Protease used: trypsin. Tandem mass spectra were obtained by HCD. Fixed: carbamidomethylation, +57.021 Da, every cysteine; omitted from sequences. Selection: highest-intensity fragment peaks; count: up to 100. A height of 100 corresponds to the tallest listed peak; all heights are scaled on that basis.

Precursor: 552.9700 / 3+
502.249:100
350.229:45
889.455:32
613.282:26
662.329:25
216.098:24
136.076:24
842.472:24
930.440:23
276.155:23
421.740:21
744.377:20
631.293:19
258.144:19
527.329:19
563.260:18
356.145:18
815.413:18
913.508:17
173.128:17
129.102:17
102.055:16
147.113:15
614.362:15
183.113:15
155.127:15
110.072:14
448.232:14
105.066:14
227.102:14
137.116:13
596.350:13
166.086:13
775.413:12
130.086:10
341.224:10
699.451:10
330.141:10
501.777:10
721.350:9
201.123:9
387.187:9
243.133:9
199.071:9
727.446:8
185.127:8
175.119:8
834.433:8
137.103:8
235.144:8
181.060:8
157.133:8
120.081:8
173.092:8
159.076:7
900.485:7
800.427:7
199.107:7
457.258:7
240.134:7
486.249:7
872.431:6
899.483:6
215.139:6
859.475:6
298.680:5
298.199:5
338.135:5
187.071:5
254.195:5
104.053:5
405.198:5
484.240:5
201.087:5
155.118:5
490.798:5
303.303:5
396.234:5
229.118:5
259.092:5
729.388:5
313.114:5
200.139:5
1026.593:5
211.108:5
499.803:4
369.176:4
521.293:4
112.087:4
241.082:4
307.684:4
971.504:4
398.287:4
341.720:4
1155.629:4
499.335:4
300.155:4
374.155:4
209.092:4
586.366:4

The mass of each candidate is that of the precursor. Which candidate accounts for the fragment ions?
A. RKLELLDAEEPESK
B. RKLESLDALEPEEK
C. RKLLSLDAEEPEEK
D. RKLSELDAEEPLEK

Option B: RKLESLDALEPEEK.

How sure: 90%
Interpreted peaks: [(502.249, "y4"), (613.282, "y5-18"), (842.472, "b7"), (930.440, "y8"), (276.155, "y2"), (421.740, "b7(2+)"), (744.377, "y6"), (631.293, "y5"), (258.144, "y2-18"), (527.329, "b4"), (356.145, "EPE internal"), (815.413, "y7"), (913.508, "b8"), (129.102, "y1-18"), (102.055, "imm(E)"), (147.113, "y1"), (614.362, "b5"), (596.350, "b5-18"), (130.086, "y1-17"), (699.451, "a6"), (387.187, "y3-18"), (727.446, "b6"), (457.258, "b8(2+)"), (298.680, "b5-18(2+)"), (338.135, "EPE-18 internal"), (405.198, "y3"), (484.240, "y4-18"), (1026.593, "b9"), (112.087, "imm(R-17)"), (307.684, "b5(2+)"), (398.287, "b3"), (1155.629, "b10"), (499.335, "a4"), (300.155, "LDA internal"), (586.366, "a5")]